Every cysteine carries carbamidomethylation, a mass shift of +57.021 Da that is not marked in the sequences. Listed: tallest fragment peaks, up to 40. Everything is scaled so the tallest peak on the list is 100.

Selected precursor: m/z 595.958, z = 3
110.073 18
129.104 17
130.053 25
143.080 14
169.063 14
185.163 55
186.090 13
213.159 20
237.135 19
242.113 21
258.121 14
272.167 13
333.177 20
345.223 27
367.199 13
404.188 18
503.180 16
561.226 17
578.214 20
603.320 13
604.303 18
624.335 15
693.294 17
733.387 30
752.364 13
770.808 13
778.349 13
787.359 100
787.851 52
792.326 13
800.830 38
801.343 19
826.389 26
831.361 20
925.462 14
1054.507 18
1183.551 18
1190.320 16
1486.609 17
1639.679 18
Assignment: LVATSMEEVDSKYEGK (confidence 90%)
Modified residues: none; Formula: C76H124N18O29S; Intensity explained: 38%; Bonds covered: 7 of 15
Assigned peaks:
110.073 18 ?
129.104 17 y1-18
130.053 25 ?
143.080 14 ?
169.063 14 ?
185.163 55 a2
186.090 13 ?
213.159 20 b2
237.135 19 ?
242.113 21 ?
258.121 14 ?
272.167 13 ?
333.177 20 y3
345.223 27 ?
367.199 13 ?
404.188 18 ?
503.180 16 ?
561.226 17 ?
578.214 20 ?
603.320 13 b6
604.303 18 ?
624.335 15 y5
693.294 17 ?
733.387 30 ?
752.364 13 ?
770.808 13 ?
778.349 13 y14-18^2
787.359 100 y14^2
787.851 52 ?
792.326 13 ?
800.830 38 ?
801.343 19 ?
826.389 26 y7
831.361 20 ?
925.462 14 y8
1054.507 18 y9
1183.551 18 y10
1190.320 16 ?
1486.609 17 ?
1639.679 18 ?

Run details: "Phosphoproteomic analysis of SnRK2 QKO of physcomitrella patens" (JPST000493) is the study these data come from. Experimental condition: organism: Physcomitrella patens. The sample was digested using trypsin. Mass spectrometer: TripleTOF 5600.